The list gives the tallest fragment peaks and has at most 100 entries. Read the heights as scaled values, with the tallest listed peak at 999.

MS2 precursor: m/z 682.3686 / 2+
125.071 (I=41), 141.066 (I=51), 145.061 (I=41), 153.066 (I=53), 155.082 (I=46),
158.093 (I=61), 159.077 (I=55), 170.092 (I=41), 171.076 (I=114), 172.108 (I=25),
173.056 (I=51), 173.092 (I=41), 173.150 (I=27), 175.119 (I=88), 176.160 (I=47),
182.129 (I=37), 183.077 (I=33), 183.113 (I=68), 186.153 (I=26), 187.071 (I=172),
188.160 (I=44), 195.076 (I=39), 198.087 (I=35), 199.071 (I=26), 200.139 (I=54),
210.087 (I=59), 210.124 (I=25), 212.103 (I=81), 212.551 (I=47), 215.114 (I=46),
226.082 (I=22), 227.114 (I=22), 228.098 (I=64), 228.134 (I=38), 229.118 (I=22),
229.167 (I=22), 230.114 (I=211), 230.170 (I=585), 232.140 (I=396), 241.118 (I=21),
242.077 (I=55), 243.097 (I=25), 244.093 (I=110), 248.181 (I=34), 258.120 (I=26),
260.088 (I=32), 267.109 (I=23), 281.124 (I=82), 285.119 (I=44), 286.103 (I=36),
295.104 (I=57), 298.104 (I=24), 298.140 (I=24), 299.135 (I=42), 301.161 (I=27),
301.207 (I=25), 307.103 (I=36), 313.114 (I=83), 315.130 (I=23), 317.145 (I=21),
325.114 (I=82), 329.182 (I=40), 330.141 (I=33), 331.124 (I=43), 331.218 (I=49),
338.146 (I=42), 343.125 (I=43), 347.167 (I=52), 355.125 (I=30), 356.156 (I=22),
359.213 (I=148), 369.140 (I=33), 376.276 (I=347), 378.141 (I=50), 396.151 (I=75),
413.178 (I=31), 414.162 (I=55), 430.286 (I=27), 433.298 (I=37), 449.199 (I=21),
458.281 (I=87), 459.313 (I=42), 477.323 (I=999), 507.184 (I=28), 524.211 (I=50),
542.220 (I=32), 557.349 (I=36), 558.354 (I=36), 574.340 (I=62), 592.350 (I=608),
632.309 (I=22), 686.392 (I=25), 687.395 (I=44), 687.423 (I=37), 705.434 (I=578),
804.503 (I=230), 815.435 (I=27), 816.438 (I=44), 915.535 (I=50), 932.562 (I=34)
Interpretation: ADGSTQVIDTK[TMT6plex] (firm, 99%)
Error: +2.4 ppm | Matched intensity: 59% | Species: Mus musculus | Order not fixed by the main ion series: A1-D2
Assignments: 477.323 -> y(2) | 592.350 -> y(3) | 230.170 -> tag ion | 705.434 -> y(4) | 376.276 -> y(1) | 804.503 -> y(5) | 230.114 -> int. TQ | 187.071 -> b(2) | 244.093 -> b(3) | 313.114 -> b(4)-H2O | 212.103 -> int. TQ-H2O | 574.340 -> y(3)-H2O | 414.162 -> b(5)-H2O | 159.077 -> a(2) | 242.077 -> int. DGS-H2O | 200.139 -> int. QV-CO | 173.056 -> int. DG | 915.535 -> y(6)-NH3 | 331.124 -> b(4) | 459.313 -> y(2)-H2O | 299.135 -> int. STQ-H2O | 145.061 -> int. GS | 329.182 -> int. TQV | 228.134 -> int. QV | 687.423 -> y(4)-H2O | 932.562 -> y(6) | 260.088 -> int. DGS | 542.220 -> b(6)-H2O | 226.082 -> b(3)-H2O | 229.118 -> int. ID | 317.145 -> int. STQ

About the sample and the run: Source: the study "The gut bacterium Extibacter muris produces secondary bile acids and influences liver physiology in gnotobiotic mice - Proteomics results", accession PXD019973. The biological source of the sample is Mus musculus. Experimental condition: material: liver. The digesting enzyme was trypsin. The mass spectrometer used for acquisition was Q Exactive HF.